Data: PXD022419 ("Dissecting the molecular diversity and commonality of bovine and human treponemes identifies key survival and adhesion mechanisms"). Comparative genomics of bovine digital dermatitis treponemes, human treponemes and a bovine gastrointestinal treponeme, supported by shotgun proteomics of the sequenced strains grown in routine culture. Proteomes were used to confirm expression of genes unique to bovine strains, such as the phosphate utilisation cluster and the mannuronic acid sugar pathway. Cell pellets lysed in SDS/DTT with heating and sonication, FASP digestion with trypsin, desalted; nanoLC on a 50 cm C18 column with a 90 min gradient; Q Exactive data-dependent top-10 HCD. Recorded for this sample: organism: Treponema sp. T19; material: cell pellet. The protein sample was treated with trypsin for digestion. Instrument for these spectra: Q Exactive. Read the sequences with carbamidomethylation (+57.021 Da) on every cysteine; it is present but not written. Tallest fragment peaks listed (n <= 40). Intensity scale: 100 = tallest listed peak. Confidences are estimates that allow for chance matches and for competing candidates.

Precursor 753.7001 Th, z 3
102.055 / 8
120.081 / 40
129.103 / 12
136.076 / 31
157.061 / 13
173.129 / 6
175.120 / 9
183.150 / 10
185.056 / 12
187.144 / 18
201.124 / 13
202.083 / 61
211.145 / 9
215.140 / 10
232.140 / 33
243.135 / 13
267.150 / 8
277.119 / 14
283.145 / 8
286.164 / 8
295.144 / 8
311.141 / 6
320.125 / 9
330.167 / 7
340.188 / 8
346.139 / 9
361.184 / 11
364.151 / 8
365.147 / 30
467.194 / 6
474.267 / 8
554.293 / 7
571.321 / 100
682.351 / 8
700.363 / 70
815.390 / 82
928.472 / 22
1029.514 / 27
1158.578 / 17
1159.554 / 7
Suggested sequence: SNYFFESILETLDEPLEGR [99%]
Modifications: none | Elemental formula: C102H151N23O35 | Backbone bonds with an ion: 11 of 18 | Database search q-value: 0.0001 | Precursor neutral mass: 2258.078 Da | Order not fixed by the main ion series: S1-N2, F4-E10
Fragment annotation:
102.055 / 8 (imm E)
120.081 / 40 (imm F)
129.103 / 12 (n/a)
136.076 / 31 (imm Y)
157.061 / 13 (n/a)
173.129 / 6 (int SI-CO)
175.120 / 9 (y1)
183.150 / 10 (int PL-CO)
185.056 / 12 (b2-NH3)
187.144 / 18 (int TL-CO)
201.124 / 13 (int SI)
202.083 / 61 (b2)
211.145 / 9 (int PL)
215.140 / 10 (int TL)
232.140 / 33 (y2)
243.135 / 13 (int LE)
267.150 / 8 (int FF-CO)
277.119 / 14 (int FE)
283.145 / 8 (int YF-CO)
286.164 / 8 (y5++)
295.144 / 8 (int FF)
311.141 / 6 (int YF)
320.125 / 9 (n/a)
330.167 / 7 (int ESI)
340.188 / 8 (int EPL)
346.139 / 9 (int FES-H2O)
361.184 / 11 (y3)
364.151 / 8 (int FES)
365.147 / 30 (b3)
467.194 / 6 (n/a)
474.267 / 8 (y4)
554.293 / 7 (y5-NH3)
571.321 / 100 (y5)
682.351 / 8 (y6-H2O)
700.363 / 70 (y6)
815.390 / 82 (y7)
928.472 / 22 (y8)
1029.514 / 27 (y9)
1158.578 / 17 (n/a)
1159.554 / 7 (n/a)